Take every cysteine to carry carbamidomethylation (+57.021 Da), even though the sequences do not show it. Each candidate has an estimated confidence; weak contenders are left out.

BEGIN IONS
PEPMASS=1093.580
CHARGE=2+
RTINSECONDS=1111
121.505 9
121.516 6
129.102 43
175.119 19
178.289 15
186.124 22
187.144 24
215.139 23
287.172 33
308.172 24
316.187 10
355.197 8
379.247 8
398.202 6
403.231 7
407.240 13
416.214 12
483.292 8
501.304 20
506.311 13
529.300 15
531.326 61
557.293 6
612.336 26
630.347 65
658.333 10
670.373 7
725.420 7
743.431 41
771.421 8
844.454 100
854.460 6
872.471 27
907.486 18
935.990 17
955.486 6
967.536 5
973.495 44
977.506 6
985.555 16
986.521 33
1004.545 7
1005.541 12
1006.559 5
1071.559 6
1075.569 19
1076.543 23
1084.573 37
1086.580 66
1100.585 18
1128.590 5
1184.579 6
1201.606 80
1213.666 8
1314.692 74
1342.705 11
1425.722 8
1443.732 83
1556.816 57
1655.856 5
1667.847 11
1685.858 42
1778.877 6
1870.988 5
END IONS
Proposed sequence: TLTGKEIEIDIEPTDKVER (0.99)
Mods: none; Formula: C94H160N24O35; Monoisotopic mass: 2185.1478 Da; Backbone bonds with an ion: 14 of 18; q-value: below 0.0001; Protein match: Ubiquitin-like protein NEDD8 (Nedd8, P29595)
Explained peaks:
y7+ 844.454
y12+ 1443.732
y10+ 1201.606
y11+ 1314.692
y9+ 1086.580
b6+ 630.347
y4+ 531.326
y13+ 1556.816
y8+ 973.495
y14+ 1685.858
b7+ 743.431
prec-H2O++ 1084.573
int(TGK) 287.172
y17++ 986.521
b8+ 872.471
b6-H2O+ 612.336
a2+ 187.144
b2+ 215.139
int(GK) 186.124
b5+ 501.304
y1+ 175.119
b10+ 1100.585
y15++ 907.486
y16++ 935.990
b9+ 985.555
int(TGKE) 416.214
b12+ 1342.705
y14-H2O+ 1667.847
b3+ 316.187
y12-H2O+ 1425.722
b4-H2O+ 355.197
b11+ 1213.666
b5-H2O+ 483.292
b7-H2O+ 725.420
y3+ 403.231
b8-H2O+ 854.460
y8-H2O+ 955.486
y17-H2O++ 977.506
y10-NH3+ 1184.579
y16+ 1870.988
Looks chimeric with: LGHVVMGNNAVSPYQQVIEK (2+, m/z 1092.07): b3+ 308.172, b4+ 407.240, b5+ 506.311, y8+ 1004.545

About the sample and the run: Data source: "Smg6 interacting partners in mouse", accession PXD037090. This sample is of Mus musculus origin. Proteins were digested with trypsin. Instrument: LTQ Orbitrap Elite (fragmentation by HCD).